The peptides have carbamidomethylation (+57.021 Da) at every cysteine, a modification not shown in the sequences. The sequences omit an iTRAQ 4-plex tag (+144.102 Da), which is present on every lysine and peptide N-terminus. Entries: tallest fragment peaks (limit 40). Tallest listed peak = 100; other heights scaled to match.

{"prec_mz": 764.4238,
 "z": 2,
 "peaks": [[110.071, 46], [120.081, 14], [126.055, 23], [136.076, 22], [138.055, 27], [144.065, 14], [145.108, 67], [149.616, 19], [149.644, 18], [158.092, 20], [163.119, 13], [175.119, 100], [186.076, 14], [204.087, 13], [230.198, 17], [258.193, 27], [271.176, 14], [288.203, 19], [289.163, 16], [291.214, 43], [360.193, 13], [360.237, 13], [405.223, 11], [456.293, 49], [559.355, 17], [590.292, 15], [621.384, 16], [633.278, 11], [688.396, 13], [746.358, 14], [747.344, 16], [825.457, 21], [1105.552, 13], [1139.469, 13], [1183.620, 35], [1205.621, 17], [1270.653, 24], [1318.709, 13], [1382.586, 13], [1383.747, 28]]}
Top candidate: LSPNFHEAVTLR - very high, 99%
Formula: C66[13C]3H110N19[15N]O19; Monoisotopic mass: 1526.8327 Da; Explained intensity: 48%; Bonds covered: 7 of 11; Protein: Prostaglandin reductase-3 (Ptgr3, Q8BGC4); Taxon: Mus musculus
Fragment assignments: {"y1": 175.119, "cleaved tag": 145.108, "immonium H": 110.071, "y10": 1183.620, "b1": 258.193, "y11": 1270.653, "y7": 825.457, "y1-17": 158.092, "y2": 288.203, "a1": 230.198, "y5": 559.355, "immonium F": 120.081, "y2-17": 271.176, "y6": 688.396}

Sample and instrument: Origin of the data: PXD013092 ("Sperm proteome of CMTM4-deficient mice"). The sample was sourced from Mus musculus. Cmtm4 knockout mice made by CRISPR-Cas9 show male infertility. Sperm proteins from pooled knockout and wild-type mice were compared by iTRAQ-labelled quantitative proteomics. Recorded for this sample: material: sperm; itraq mix: Cmtm4 knockout and wild type. Proteins were proteolysed with trypsin. The spectra were recorded on Q Exactive.